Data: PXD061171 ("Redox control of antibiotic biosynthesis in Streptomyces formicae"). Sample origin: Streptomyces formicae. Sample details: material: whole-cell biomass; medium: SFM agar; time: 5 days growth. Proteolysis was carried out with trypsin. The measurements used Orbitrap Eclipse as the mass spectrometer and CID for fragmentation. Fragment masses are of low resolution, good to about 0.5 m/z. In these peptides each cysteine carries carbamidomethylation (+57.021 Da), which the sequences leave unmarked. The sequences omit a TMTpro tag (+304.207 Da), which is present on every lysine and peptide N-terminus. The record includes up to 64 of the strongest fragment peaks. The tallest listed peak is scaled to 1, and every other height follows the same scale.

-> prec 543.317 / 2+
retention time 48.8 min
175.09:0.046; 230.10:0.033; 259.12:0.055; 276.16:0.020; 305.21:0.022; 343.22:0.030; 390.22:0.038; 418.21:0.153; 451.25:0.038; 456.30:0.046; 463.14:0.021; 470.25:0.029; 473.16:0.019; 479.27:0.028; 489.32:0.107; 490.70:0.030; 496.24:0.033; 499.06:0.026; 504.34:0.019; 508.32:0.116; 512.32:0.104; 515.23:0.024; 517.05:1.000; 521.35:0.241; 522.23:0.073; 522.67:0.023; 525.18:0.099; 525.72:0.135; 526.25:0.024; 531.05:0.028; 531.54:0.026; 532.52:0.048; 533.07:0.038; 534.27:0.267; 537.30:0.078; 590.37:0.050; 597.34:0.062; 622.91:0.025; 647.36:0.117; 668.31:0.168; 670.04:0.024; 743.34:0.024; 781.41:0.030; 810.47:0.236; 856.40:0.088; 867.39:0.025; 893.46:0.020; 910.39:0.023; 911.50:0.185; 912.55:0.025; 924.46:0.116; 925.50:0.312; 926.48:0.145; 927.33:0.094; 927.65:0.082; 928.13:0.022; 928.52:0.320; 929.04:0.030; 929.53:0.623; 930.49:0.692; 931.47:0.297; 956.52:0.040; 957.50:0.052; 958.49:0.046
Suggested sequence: LATGYTR (confidence 99%)
Elemental formula: C42[13C]7H81N11[15N]2O14; Calculated mass: 1084.6201 Da; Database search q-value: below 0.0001; Neutral mass: 1084.619 Da; Order not fixed by the main ion series: none
Ion assignments: y1 = 175.09 | y2 = 276.16 | y4 = 496.24 | y5 = 597.34 | y6 = 668.31 | b1 = 418.21 | b2 = 489.32 | b3 = 590.37 | b4 = 647.36 | b5 = 810.47 | b6 = 911.50 | y2-NH3 = 259.12 | y4-NH3 = 479.27 | b6-H2O = 893.46 | a1 = 390.22 | prec-H2O++ = 534.27 | b6 iso1 = 912.55